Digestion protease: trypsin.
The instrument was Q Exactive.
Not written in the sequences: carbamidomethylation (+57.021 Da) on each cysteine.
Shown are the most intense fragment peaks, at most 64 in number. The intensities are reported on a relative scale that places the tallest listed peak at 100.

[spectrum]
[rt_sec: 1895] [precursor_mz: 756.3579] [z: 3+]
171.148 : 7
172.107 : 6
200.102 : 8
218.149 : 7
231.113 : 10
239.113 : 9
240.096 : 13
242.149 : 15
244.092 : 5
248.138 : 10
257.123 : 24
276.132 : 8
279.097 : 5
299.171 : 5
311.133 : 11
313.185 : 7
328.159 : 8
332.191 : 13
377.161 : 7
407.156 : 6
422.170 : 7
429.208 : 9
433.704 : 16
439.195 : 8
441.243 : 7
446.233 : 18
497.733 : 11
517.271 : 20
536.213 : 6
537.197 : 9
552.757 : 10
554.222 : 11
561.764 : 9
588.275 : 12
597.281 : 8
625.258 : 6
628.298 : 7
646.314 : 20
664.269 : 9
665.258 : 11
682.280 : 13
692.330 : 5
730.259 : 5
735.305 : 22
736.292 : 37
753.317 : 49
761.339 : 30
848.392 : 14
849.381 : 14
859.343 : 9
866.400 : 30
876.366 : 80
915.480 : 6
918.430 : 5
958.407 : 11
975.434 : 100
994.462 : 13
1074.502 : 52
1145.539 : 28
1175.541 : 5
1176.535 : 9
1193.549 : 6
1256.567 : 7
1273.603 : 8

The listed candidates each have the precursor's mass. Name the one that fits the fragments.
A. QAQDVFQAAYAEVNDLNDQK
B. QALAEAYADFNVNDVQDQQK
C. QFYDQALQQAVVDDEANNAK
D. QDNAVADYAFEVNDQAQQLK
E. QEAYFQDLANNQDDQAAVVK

Option C, QFYDQALQQAVVDDEANNAK.

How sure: 0.99
Marked peaks: y2 at 218.149, y3 at 332.191, y4 at 446.233, y5 at 517.271, y6 at 646.314, y7 at 761.339, y8 at 876.366, y9 at 975.434, y10 at 1074.502, y11 at 1145.539, y12 at 1273.603, b2 at 276.132, b3 at 439.195, b4 at 554.222, b5 at 682.280, b6 at 753.317, b7 at 866.400, b8 at 994.462, b10 at 1193.549, y4-NH3 at 429.208, y6-H2O at 628.298, y8-NH3 at 859.343, y9-NH3 at 958.407, y12-NH3 at 1256.567, y13-H2O^2 at 692.330, b3-NH3 at 422.170, b4-H2O at 536.213, b4-NH3 at 537.197, b5-H2O at 664.269, b5-NH3 at 665.258, b6-H2O at 735.305, b6-NH3 at 736.292, b7-H2O at 848.392, b7-NH3 at 849.381, b10-H2O at 1175.541, b10-NH3 at 1176.535, a2 at 248.138, int(QA-CO) at 172.107, int(QA) at 200.102, int(LQ) at 242.149, int(DQ) at 244.092, int(QQ) at 257.123, int(YD) at 279.097, int(QAV) at 299.171, int(QAL) at 313.185, int(QQA) at 328.159, int(YDQ) at 407.156, int(QALQ) at 441.243